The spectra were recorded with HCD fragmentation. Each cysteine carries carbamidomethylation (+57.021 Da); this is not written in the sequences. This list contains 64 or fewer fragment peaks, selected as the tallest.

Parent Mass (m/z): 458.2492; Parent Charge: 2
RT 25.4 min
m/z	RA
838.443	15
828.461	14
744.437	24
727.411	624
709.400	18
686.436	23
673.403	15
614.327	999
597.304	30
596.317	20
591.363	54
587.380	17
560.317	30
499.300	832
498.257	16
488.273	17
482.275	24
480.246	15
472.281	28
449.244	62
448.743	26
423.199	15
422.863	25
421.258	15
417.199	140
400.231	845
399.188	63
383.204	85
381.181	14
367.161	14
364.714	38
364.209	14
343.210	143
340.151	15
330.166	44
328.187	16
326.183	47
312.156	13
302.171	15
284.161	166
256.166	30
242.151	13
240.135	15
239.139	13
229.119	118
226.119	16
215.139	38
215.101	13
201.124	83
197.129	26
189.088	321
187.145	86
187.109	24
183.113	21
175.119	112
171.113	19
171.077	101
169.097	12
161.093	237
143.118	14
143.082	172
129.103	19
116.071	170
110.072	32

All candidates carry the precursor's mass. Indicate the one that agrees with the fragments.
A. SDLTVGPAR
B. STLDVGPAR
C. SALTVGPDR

Pick B, STLDVGPAR. Matched b and y ion counts: 6 for A, 11 for B and 3 for C.

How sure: almost certain, 99%
Explained peaks:
| m/z | ion |
|---|---|
| 161.093 | a2 |
| 169.097 | int(PA) |
| 171.077 | b2-H2O |
| 175.119 | y1 |
| 187.145 | int(TL-CO) |
| 189.088 | b2 |
| 197.129 | int(TL-H2O) |
| 201.124 | int(LD-CO) |
| 215.139 | int(TL) |
| 226.119 | int(GPA) |
| 229.119 | int(LD) |
| 284.161 | b3-H2O |
| 302.171 | b3 |
| 312.156 | int(TLD-H2O) |
| 326.183 | y3-NH3 |
| 328.187 | int(LDV) |
| 330.166 | int(TLD) |
| 343.210 | y3 |
| 364.209 | y7++ |
| 383.204 | y4-NH3 |
| 399.188 | b4-H2O |
| 400.231 | y4 |
| 417.199 | b4 |
| 449.244 | precursor-H2O++ |
| 482.275 | y5-NH3 |
| 498.257 | b5-H2O |
| 499.300 | y5 |
| 596.317 | y6-H2O |
| 597.304 | y6-NH3 |
| 614.327 | y6 |
| 709.400 | y7-H2O |
| 727.411 | y7 |
| 828.461 | y8 |